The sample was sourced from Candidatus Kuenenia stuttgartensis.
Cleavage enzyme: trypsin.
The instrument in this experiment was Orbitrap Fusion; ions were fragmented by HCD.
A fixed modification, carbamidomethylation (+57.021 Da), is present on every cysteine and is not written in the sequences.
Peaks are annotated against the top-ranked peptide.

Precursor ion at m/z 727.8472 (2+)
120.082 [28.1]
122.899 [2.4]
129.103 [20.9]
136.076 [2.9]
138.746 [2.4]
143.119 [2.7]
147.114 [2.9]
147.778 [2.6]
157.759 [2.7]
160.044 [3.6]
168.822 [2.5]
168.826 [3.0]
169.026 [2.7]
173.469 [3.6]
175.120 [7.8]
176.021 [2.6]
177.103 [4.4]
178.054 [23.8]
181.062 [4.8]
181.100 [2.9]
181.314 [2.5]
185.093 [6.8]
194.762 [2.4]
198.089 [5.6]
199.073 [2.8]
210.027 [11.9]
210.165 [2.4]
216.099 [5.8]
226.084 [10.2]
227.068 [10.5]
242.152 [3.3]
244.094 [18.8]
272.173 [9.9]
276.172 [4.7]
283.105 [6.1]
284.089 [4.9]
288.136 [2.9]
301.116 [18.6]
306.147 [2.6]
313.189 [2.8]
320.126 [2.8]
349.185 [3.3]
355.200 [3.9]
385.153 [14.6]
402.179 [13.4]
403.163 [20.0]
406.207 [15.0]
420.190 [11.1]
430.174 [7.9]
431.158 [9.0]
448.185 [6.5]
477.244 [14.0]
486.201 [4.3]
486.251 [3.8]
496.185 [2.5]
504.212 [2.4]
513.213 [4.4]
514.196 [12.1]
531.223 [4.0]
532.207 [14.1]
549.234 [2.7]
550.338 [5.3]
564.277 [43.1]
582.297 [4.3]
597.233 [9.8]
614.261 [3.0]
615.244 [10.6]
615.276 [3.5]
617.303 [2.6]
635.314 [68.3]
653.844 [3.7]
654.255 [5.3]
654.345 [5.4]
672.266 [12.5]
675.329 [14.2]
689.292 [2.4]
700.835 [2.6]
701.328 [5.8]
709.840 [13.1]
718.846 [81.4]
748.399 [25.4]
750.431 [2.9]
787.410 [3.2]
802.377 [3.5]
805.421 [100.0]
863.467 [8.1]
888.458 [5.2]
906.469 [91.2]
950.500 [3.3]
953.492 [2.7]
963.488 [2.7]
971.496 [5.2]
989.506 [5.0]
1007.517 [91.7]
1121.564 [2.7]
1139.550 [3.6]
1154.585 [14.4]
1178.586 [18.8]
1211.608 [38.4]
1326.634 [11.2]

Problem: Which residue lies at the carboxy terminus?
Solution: Arginine, i.e. R.

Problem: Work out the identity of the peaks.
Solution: F immonium at 120.082, y1 at 175.120, a2 at 216.099, b2-18 at 226.084, b2-17 at 227.068, internal-GLA at 242.152, b2 at 244.094, b3-18 at 283.105, b3-17 at 284.089, internal-GFT-18 at 288.136, b3 at 301.116, internal-GFT at 306.147, internal-DGF at 320.126, y3 at 349.185, y4 at 406.207, a4 at 420.190, b4-18 at 430.174, b4-17 at 431.158, b4 at 448.185, y5 at 477.244, b5-18 at 531.223, b5-17 at 532.207, b5 at 549.234, y6 at 564.277, y7-18 at 617.303, y7 at 635.314, b7-18 at 689.292, parent-18^2+ at 718.846, y8 at 748.399, y9-18 at 787.410, b8-18 at 802.377, y9 at 805.421, y10-18 at 888.458, y10 at 906.469, y11-18 at 989.506, y11 at 1007.517, y12 at 1154.585, y13 at 1211.608, y14 at 1326.634

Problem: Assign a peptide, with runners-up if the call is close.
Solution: QDGFTTGLASAGSSR
Estimated confidence: almost certain

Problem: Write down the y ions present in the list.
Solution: y1, y3, y4, y5, y6, y7, y8, y9, y10, y11, y12, y13 and y14.

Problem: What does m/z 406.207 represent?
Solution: The signal at m/z 406.207 corresponds to y4, namely the last 4 residues (GSSR), charge 1+.